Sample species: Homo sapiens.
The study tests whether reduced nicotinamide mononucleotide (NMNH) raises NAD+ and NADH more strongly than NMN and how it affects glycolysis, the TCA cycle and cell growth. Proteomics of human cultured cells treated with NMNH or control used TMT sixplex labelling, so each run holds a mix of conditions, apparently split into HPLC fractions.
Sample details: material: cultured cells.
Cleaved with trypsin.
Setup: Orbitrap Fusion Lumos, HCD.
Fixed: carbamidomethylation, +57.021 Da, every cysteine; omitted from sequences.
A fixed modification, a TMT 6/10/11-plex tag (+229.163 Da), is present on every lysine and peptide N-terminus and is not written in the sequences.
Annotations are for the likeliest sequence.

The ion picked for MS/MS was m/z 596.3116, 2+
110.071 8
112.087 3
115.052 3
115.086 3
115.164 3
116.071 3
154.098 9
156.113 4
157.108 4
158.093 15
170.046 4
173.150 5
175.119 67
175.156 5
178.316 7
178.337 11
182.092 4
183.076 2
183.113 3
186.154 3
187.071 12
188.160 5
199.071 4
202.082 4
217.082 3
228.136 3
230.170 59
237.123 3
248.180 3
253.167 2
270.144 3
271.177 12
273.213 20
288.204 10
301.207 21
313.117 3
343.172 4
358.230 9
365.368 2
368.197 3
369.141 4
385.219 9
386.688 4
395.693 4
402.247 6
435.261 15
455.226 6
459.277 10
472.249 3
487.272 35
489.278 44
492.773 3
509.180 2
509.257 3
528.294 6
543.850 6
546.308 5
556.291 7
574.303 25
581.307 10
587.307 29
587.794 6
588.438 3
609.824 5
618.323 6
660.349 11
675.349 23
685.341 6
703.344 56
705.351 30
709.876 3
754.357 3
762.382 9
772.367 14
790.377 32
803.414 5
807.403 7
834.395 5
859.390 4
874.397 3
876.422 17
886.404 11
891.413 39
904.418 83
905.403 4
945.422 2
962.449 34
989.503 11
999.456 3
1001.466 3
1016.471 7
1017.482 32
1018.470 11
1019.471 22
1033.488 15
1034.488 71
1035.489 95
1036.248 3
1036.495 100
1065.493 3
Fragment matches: 175.119 -> y1, 288.204 -> y2, 402.247 -> y3, 489.278 -> y4, 618.323 -> y5, 705.351 -> y6, 834.395 -> y7, 891.413 -> y8, 301.207 -> b1, 358.230 -> b2, 487.272 -> b3, 574.303 -> b4, 703.344 -> b5, 790.377 -> b6, 904.418 -> b7, 157.108 -> y1-H2O, 158.093 -> y1-NH3, 271.177 -> y2-NH3, 385.219 -> y3-NH3, 472.249 -> y4-NH3, 874.397 -> y8-NH3, 556.291 -> b4-H2O, 685.341 -> b5-H2O, 772.367 -> b6-H2O, 886.404 -> b7-H2O, 273.213 -> a1, 459.277 -> a3, 546.308 -> a4, 675.349 -> a5, 762.382 -> a6, 876.422 -> a7, 587.307 -> p-H2O 2+, 587.794 -> p-NH3 2+, 187.071 -> int. GE, 199.071 -> int. ES-H2O, 202.082 -> int. SN, 217.082 -> int. ES, 228.136 -> int. NL, 112.087 -> imm(R-NH3), 230.170 -> intact tag
Call: AGESESNLR (confidence 99%)
Modified residues: only the fixed ones | Elemental formula: C45[13C]4H83N14[15N]O19 | Precursor error: -0.6 ppm | Share of listed intensity explained: 55% | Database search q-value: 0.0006 | Source protein: Transitional endoplasmic reticulum ATPase (VCP, P55072) | Position in protein: 279-287 | Observed mass: 1190.609 Da | Peptide ends: one end was not made by the enzyme | Residues the ladder does not order: none